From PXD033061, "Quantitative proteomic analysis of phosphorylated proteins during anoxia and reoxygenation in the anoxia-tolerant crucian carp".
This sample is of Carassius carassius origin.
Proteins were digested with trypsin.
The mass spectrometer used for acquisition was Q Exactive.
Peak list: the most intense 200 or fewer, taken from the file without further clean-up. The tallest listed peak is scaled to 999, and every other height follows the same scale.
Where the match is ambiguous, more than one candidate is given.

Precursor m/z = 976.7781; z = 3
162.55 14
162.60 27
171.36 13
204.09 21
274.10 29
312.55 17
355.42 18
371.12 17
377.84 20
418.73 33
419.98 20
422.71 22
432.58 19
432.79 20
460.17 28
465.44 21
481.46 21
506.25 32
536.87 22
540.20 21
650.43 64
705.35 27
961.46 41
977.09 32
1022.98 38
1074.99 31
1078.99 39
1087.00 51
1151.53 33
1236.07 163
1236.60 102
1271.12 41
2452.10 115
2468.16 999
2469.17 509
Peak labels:
| m/z | ion |
|---|---|
| 506.25 | y4 |
| 705.35 | y6 +AQ |
| 961.46 | y8 +QQ |
| 1022.98 | y17++ |
| 1087.00 | y18++ +Q |
| 274.10 | b3 +SGE |
| 460.17 | b5 +DA |
| 2452.10 | y21-NH3 |
| 371.12 | b4-H2O |
Possible identities:
#1 SGEDAPAQQQNAEEQKQQQQAQEETK, 0.90
Mods: none; Calculated monoisotopic mass: 2927.3129 Da; Bond coverage: 7 of 25; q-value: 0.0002; Source protein: Synaptic vesicle membrane protein VAT-1 homolog (LOC113044145, A0A6P6JIR9)